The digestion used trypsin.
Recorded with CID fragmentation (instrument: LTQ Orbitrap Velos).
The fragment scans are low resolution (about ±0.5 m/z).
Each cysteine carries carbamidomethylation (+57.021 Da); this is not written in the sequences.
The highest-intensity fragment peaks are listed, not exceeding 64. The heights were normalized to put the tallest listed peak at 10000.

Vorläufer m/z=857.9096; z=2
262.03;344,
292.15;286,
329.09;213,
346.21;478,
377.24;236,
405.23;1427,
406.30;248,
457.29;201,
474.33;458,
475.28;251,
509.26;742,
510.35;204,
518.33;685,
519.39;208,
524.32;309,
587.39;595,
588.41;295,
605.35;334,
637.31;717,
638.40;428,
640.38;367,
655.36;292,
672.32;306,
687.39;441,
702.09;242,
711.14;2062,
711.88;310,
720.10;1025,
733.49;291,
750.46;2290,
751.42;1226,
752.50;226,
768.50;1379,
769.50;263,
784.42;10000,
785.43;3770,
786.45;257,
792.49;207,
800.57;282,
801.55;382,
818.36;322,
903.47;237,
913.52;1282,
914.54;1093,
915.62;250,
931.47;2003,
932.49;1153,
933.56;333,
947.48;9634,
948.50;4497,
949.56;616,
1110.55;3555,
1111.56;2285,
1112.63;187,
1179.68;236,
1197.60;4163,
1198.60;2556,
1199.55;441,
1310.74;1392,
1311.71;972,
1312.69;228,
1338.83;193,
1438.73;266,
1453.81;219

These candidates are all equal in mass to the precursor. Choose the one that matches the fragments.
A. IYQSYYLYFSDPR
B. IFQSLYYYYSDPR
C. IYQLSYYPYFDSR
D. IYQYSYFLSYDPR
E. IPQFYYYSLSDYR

IYQLSYYPYFDSR, choice C. Matched b and y ions: 10 for A, 6 for B, 21 for C, 9 for D and 3 for E.

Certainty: 99%
Peak assignments: b3 (405.23), b3 isotope (406.30), y7 2+ (474.33), b4 (518.33), b4 isotope (519.39), y4 (524.32), b5-H2O (587.39), b5 (605.35), y5 (687.39), y11-H2O 2+ (711.14), y11 2+ (720.10), b6-H2O (750.46), b6 (768.50), b6 isotope (769.50), y6 (784.42), y6 isotope (785.43), y12 2+ (801.55), a7 (903.47), b7-H2O (913.52), b7 (931.47), b7 isotope (932.49), y7 (947.48), y7 isotope (948.50), y8 (1110.55), y8 isotope (1111.56), y9-H2O (1179.68), y9 (1197.60), y9 isotope (1198.60), y10 (1310.74), y10 isotope (1311.71), b10 (1338.83), y11 (1438.73), b11 (1453.81)